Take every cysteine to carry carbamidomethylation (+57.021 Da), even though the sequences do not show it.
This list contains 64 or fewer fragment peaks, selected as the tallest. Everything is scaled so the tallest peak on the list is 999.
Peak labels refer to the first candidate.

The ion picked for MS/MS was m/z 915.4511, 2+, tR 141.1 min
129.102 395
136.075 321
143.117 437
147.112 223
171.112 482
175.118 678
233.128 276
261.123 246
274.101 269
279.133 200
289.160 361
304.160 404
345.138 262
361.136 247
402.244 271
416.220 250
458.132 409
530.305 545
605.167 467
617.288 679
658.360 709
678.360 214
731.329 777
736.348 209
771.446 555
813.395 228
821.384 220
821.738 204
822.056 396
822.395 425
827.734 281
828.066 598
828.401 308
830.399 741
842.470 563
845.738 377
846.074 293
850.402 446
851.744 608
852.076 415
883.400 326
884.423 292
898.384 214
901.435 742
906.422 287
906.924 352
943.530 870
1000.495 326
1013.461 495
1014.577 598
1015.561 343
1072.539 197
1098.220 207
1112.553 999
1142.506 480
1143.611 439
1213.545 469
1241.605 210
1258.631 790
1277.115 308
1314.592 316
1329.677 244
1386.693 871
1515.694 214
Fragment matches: y1 +R = 175.118, y2 +N = 289.160, y3 +L = 402.244, y4 +Q = 530.305, y5 +Q = 658.360, y6 +L = 771.446, y7 +A = 842.470, y8 +T = 943.530, y9 +A = 1014.577, y10 +E = 1143.611, y11 +D = 1258.631, y12 +A = 1329.677, y13 +G = 1386.693, y16^2+ +SGE = 830.399, b2 +AV = 171.112, y11-NH3 = 1241.605, y16-H2O^2+ = 821.384, a2 = 143.117, int(SGE) = 274.101
Potential peptides:
* AVSGEGADEATALQQLNR (near certain)
Modified residues: none; Monoisotopic mass: 1828.8915 Da; Intensity explained: 37%; Bond coverage: 14 of 17; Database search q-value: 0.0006; Peptide ends: one end was not made by the enzyme

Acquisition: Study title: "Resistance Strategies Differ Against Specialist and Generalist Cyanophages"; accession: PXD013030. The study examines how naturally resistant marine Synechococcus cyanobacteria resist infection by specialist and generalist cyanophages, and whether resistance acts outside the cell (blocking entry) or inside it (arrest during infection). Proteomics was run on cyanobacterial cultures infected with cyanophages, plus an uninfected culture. Sample details: organism: Synechococcus; treatment: cyanophage infection. The protein sample was treated with trypsin for digestion. The mass spectrometer used was Q Exactive, with HCD as the fragmentation method.